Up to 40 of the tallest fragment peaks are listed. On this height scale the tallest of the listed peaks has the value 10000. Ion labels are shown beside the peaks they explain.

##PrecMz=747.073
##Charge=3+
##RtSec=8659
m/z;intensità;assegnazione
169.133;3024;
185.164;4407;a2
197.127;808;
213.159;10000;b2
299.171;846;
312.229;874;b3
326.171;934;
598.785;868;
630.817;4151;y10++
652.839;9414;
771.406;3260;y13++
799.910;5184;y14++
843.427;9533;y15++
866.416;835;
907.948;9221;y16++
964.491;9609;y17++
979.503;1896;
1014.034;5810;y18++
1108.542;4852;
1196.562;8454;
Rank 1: VLVLESGPAIPPNRSEYLER [strong, 90%]
Molecular formula: C100H163N27O31
Calculated monoisotopic mass: 2238.2008 Da
Cleavages seen: 7 of 19
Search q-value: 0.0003
Protein match: Dehydrogenase subunit (PP_1661, Q88MB3)
Organism: Pseudomonas putida
Precursor neutral mass: 2238.197 Da

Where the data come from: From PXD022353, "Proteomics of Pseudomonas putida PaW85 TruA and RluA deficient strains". The material is from Pseudomonas putida KT2440. Sample conditions: strain: PaW85 (KT2440 isogenic); material: whole cells; genotype: rluA deletion; medium: M9 glucose + casamino acids; time: mid-log phase. Enzyme: trypsin. The experiment used LTQ Orbitrap XL as its mass spectrometer.